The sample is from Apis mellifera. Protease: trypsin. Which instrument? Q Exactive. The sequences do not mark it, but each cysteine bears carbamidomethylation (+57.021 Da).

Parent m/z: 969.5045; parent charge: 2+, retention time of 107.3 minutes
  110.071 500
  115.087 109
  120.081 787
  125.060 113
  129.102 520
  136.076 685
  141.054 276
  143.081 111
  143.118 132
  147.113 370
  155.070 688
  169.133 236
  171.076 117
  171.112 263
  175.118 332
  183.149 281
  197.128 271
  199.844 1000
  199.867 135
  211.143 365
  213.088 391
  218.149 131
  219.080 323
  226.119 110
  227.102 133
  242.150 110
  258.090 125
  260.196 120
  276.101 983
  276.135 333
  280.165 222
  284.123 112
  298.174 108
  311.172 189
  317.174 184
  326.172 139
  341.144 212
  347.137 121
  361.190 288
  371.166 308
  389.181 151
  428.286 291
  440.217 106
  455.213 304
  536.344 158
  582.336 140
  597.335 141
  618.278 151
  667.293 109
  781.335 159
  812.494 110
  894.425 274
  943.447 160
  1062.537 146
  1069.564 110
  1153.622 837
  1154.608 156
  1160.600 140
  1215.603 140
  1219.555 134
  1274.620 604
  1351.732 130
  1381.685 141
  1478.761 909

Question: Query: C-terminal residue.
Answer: Lysine [K].

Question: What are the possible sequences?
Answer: SMGLAPDLPEDLYYLIK
Reliability: very strong

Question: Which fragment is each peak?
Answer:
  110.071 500 [none]
  115.087 109 [none]
  120.081 787 [none]
  125.060 113 [none]
  129.102 520 [y1-18]
  136.076 685 [immonium Y]
  141.054 276 [none]
  143.081 111 [none]
  143.118 132 [none]
  147.113 370 [y1]
  155.070 688 [none]
  169.133 236 [none]
  171.076 117 [none]
  171.112 263 [none]
  175.118 332 [none]
  183.149 281 [none]
  197.128 271 [none]
  199.844 1000 [none]
  199.867 135 [none]
  211.143 365 [none]
  213.088 391 [none]
  218.149 131 [none]
  219.080 323 [b2]
  226.119 110 [none]
  227.102 133 [none]
  242.150 110 [internal-GLA]
  258.090 125 [b3-18]
  260.196 120 [y2]
  276.101 983 [b3]
  276.135 333 [none]
  280.165 222 [none]
  284.123 112 [internal-APD]
  298.174 108 [none]
  311.172 189 [none]
  317.174 184 [none]
  326.172 139 [internal-PDL]
  341.144 212 [none]
  347.137 121 [none]
  361.190 288 [a4]
  371.166 308 [none]
  389.181 151 [b4]
  428.286 291 [none]
  440.217 106 [internal-LYY]
  455.213 304 [internal-DLPE]
  536.344 158 [y4]
  582.336 140 [none]
  597.335 141 [none]
  618.278 151 [internal-PEDLY]
  667.293 109 [internal-PDLPED]
  781.335 159 [internal-PEDLYY]
  812.494 110 [y6]
  894.425 274 [none]
  943.447 160 [none]
  1062.537 146 [none]
  1069.564 110 [none]
  1153.622 837 [y9]
  1154.608 156 [none]
  1160.600 140 [none]
  1215.603 140 [none]
  1219.555 134 [none]
  1274.620 604 [none]
  1351.732 130 [none]
  1381.685 141 [none]
  1478.761 909 [none]

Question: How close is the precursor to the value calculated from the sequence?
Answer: m/z calculated: 969.5001. Resulting error: +4.6 ppm.

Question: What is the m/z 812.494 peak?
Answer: The signal at m/z 812.494 corresponds to y6, namely the last 6 residues (LYYLIK), charge 1+.

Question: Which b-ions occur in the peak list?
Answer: b2, b3 and b4.